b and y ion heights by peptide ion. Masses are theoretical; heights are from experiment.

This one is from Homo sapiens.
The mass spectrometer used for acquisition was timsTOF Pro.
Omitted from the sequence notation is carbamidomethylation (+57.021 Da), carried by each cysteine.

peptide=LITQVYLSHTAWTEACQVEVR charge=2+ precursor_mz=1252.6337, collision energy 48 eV
-----
- 403.230 | 92 (y_3)
- 555.350 | 11 (b_5)
- 630.357 | 88 (y_5)
- 861.425 | 28 (y_7)
- 990.467 | 46 (y_8)
- 1055.588 | 23 (b_9)
- 1091.515 | 38 (y_9)
- 1449.679 | 100 (y_12)
-----

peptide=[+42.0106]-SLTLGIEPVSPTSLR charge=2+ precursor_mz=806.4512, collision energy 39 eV
-----
- 243.134 | 43 (b_2)
- 288.203 | 45 (y_2)
- 344.182 | 54 (b_3)
- 476.283 | 100 (y_4)
- 514.287 | 62 (b_5)
- 573.336 | 50 (y_5)
- 627.371 | 49 (b_6)
- 853.467 | 21 (b_8)
- 985.531 | 47 (y_9)
- 1039.567 | 24 (b_10)
- 1136.620 | 37 (b_11)
-----

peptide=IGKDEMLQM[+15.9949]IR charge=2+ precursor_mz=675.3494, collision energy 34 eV
-----
- 414.235 | 86 (b_4)
- 435.238 | 54 (y_3)
- 543.277 | 69 (b_5)
- 563.297 | 100 (y_4)
- 674.318 | 85 (b_6)
- 676.381 | 78 (y_5)
- 787.402 | 69 (b_7)
- 807.422 | 45 (y_6)
- 915.460 | 74 (b_8)
- 936.464 | 66 (y_7)
- 1051.491 | 14 (y_8)
- 1179.586 | 58 (y_9)
-----

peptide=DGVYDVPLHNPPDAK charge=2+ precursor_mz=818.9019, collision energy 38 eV
-----
- 272.124 | 99 (b_3)
- 430.230 | 78 (y_4)
- 435.187 | 58 (b_4)
- 527.282 | 95 (y_5)
- 550.214 | 65 (b_5)
- 641.325 | 100 (y_6)
- 649.283 | 59 (b_6)
- 746.336 | 58 (b_7)
- 891.468 | 38 (y_8)
- 988.521 | 84 (y_9)
- 996.479 | 65 (b_9)
- 1087.589 | 15 (y_10)
- 1304.627 | 14 (b_12)
-----

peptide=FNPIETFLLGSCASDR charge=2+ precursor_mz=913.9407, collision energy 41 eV
-----
- 262.119 | 31 (b_2)
- 290.146 | 23 (y_2)
- 359.171 | 43 (b_3)
- 377.178 | 37 (y_3)
- 448.215 | 22 (y_4)
- 472.255 | 37 (b_4)
- 601.298 | 82 (b_5)
- 608.246 | 9 (y_5)
- 695.278 | 24 (y_6)
- 702.346 | 30 (b_6)
- 752.299 | 100 (y_7)
- 849.414 | 9 (b_7)
- 865.383 | 30 (y_8)
- 962.498 | 10 (b_8)
- 978.467 | 24 (y_9)
- 1075.582 | 15 (b_9)
- 1125.536 | 36 (y_10)
- 1226.583 | 18 (y_11)
- 1355.626 | 18 (y_12)
- 1450.703 | 22 (b_13)
- 1565.763 | 5 (y_14)
-----

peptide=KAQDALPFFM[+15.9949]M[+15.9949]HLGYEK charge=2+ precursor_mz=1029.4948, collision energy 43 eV
-----
- 439.219 | 63 (y_3)
- 443.225 | 42 (b_4)
- 496.240 | 65 (y_4)
- 514.262 | 74 (b_5)
- 627.346 | 100 (b_6)
- 746.383 | 54 (y_6)
- 893.419 | 13 (y_7)
- 1040.454 | 13 (y_8)
- 1431.644 | 15 (y_11)
- 1544.728 | 28 (y_12)
-----

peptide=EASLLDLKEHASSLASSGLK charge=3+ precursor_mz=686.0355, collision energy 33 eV
-----
- 288.119 | 22 (b_3)
- 401.203 | 20 (b_4)
- 404.250 | 54 (y_4)
- 460.756 | 22 (y_10²⁺)
- 491.282 | 22 (y_5)
- 529.285 | 17 (y_11²⁺)
- 562.320 | 35 (y_6)
- 568.801 | 31 (b_10²⁺)
- 593.807 | 34 (y_12²⁺)
- 604.320 | 34 (b_11²⁺)
- 629.314 | 13 (b_6)
- 647.836 | 49 (b_12²⁺)
- 657.854 | 42 (y_13²⁺)
- 675.404 | 58 (y_7)
- 691.352 | 34 (b_13²⁺)
- 714.396 | 36 (y_14²⁺)
- 742.398 | 6 (b_7)
- 762.436 | 73 (y_8)
- 771.910 | 40 (y_15²⁺)
- 783.412 | 49 (b_15²⁺)
- 828.452 | 70 (y_16²⁺)
- 849.468 | 34 (y_9)
- 884.994 | 100 (y_17²⁺)
- 898.955 | 16 (b_18²⁺)
- 920.505 | 47 (y_10)
- 928.510 | 98 (y_18²⁺)
- 964.028 | 65 (y_19²⁺)
- 999.536 | 6 (b_9)
- 1057.564 | 23 (y_11)
- 1186.606 | 14 (y_12)
-----

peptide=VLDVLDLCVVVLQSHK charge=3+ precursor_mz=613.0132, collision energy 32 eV
-----
- 328.187 | 77 (b_3)
- 356.211 | 80 (y_6²⁺)
- 371.204 | 100 (y_3)
- 591.837 | 68 (y_10²⁺)
- 612.346 | 72 (y_5)
- 649.350 | 68 (y_11²⁺)
- 655.366 | 51 (b_6)
- 711.415 | 93 (y_6)
- 810.483 | 39 (y_7)
- 869.482 | 66 (y_15²⁺)
- 909.552 | 68 (y_8)
- 1069.582 | 34 (y_9)
-----

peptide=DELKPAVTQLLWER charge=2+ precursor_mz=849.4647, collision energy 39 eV
-----
- 245.077 | 61 (b_2)
- 358.161 | 89 (b_3)
- 486.256 | 30 (b_4)
- 490.241 | 41 (y_3)
- 583.309 | 35 (b_5)
- 603.325 | 23 (y_4)
- 716.409 | 18 (y_5)
- 753.414 | 18 (b_7)
- 844.468 | 8 (y_6)
- 854.462 | 100 (b_8)
- 945.515 | 34 (y_7)
- 982.520 | 35 (b_9)
- 1044.584 | 17 (y_8)
- 1115.621 | 16 (y_9)
- 1212.674 | 64 (y_10)
- 1340.769 | 8 (y_11)
-----

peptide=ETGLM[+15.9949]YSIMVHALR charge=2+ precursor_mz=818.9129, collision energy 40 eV
-----
- 231.098 | 45 (b_2)
- 288.119 | 81 (b_3)
- 288.203 | 67 (y_2)
- 359.240 | 48 (y_3)
- 401.203 | 26 (b_4)
- 496.299 | 89 (y_4)
- 548.238 | 9 (b_5)
- 595.367 | 100 (y_5)
- 711.302 | 30 (b_6)
- 726.408 | 49 (y_6)
- 798.334 | 71 (b_7)
- 839.492 | 25 (y_7)
- 926.524 | 27 (y_8)
- 1042.458 | 25 (b_9)
- 1089.587 | 37 (y_9)
- 1236.623 | 8 (y_10)
- 1278.586 | 54 (b_11)
-----

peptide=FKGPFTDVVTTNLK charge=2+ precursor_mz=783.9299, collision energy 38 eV
-----
- 260.197 | 40 (y_2)
- 276.171 | 100 (b_2)
- 333.192 | 39 (b_3)
- 374.240 | 41 (y_3)
- 430.245 | 22 (b_4)
- 475.287 | 45 (y_4)
- 576.335 | 24 (y_5)
- 577.313 | 19 (b_5)
- 675.404 | 31 (y_6)
- 678.361 | 27 (b_6)
- 774.472 | 27 (y_7)
- 793.388 | 33 (b_7)
- 889.499 | 16 (y_8)
- 892.456 | 20 (b_8)
- 990.547 | 13 (y_9)
- 991.525 | 27 (b_9)
- 1092.572 | 19 (b_10)
- 1137.615 | 25 (y_10)
- 1234.668 | 13 (y_11)
- 1291.689 | 25 (y_12)
- 1307.663 | 5 (b_12)
- 1420.747 | 5 (b_13)
-----

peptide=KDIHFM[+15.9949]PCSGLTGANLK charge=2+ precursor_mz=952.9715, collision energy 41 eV
-----
- 374.240 | 88 (y_3)
- 494.272 | 38 (b_4)
- 641.341 | 100 (b_5)
- 716.430 | 83 (y_7)
- 788.376 | 19 (b_6)
- 1045.459 | 40 (b_8)
- 1117.567 | 94 (y_11)
- 1189.513 | 25 (b_10)
-----

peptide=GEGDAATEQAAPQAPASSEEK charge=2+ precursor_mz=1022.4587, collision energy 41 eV
-----
- 405.198 | 30 (y_3)
- 430.157 | 8 (b_5)
- 492.230 | 54 (y_4)
- 501.194 | 41 (b_6)
- 579.262 | 37 (y_5)
- 602.242 | 9 (b_7)
- 731.284 | 37 (b_8)
- 747.352 | 94 (y_7)
- 818.389 | 8 (y_8)
- 859.343 | 40 (b_9)
- 930.380 | 100 (b_10)
- 1001.417 | 92 (b_11)
- 1043.500 | 85 (y_10)
- 1114.537 | 51 (y_11)
- 1185.575 | 44 (y_12)
- 1297.566 | 22 (b_14)
- 1313.633 | 69 (y_13)
- 1465.655 | 8 (b_16)
- 1543.724 | 18 (y_15)
-----

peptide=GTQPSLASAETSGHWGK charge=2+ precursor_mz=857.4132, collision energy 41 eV
-----
- 584.304 | 100 (b_6)
- 655.341 | 92 (b_7)
- 671.326 | 92 (y_6)
- 772.374 | 19 (y_7)
- 1130.522 | 44 (y_11)
- 1427.691 | 32 (y_14)
-----